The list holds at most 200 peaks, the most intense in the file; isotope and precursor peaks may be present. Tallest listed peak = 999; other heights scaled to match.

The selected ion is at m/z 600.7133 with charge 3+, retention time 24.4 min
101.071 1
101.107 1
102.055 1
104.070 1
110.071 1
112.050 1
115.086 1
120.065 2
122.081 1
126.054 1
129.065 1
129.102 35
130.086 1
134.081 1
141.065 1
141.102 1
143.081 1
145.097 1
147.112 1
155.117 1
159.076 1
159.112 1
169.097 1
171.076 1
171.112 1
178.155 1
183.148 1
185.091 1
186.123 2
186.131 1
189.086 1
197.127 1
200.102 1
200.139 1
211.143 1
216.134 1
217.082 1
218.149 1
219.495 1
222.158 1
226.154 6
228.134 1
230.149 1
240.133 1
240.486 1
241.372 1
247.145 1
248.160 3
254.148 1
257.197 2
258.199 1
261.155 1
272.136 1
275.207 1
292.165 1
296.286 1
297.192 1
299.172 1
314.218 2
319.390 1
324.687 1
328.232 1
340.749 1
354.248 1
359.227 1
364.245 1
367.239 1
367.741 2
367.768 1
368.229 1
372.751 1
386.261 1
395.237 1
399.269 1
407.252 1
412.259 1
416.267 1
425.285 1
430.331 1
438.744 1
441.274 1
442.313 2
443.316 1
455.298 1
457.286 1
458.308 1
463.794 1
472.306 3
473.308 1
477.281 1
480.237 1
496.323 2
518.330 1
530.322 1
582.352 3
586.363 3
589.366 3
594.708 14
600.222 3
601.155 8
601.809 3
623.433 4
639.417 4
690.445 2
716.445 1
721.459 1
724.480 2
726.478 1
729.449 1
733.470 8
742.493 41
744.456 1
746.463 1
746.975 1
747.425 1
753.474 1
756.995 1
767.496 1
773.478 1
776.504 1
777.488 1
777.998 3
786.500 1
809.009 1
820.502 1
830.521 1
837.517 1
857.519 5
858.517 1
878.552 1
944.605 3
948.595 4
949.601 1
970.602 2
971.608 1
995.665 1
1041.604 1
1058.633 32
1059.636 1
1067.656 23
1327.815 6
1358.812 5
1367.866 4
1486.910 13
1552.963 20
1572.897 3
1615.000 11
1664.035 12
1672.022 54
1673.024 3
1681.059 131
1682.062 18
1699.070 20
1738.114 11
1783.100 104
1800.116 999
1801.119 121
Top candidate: KGKKYKPLDLRPKKT
Confidence: 99%
Precursor mass error: +2.0 ppm
Backbone bonds with an ion: 12 of 14
Organism: Bos taurus
Observed mass: 1799.118 Da
Order not shown by the fragments: Y5-K6, P12-K13
Peak identities: precursor 1800.116 | b14 1681.059 | precursor isotope 1801.119 | y14 1672.022 | y6 742.493 | b9 1058.633 | y9 1067.656 | b13 1552.963 | b14 isotope 1682.062 | precursor-H2O+++ 594.708 | y12 1486.910 | b14-NH3 1664.035 | y13 1615.000 | b6 733.470 | b11 1327.815 | y11 1358.812 | y7 857.519 | b10++ 586.363 | y14 isotope 1673.024 | y2 248.160 | b8++ 472.306 | y6-H2O 724.480 | b3 314.218 | y1 120.065 | y8 970.602 | b2 186.123 | b4 442.313 | b7 830.521 | b6++ 367.239 | int(PKK) 354.248 | b9-NH3 1041.604 | b3-NH3 297.192 | b6-NH3 716.445 | int(GKKY) 477.281 | y2-H2O 230.149 | b9 isotope 1059.636 | b2-NH3 169.097 | y1-H2O 102.055 | b8-NH3++ 463.794 | y4-H2O 455.298 | b7-NH3++ 407.252 | b4-NH3 425.285 | y7 isotope 858.517 | a1 101.107 | y8 isotope 971.608 | y3-NH3 359.227 | b4 isotope 443.316

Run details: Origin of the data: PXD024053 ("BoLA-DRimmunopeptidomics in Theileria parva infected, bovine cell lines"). Source species: Bos taurus. Keep in mind that nobody digested this sample with a protease before measuring it.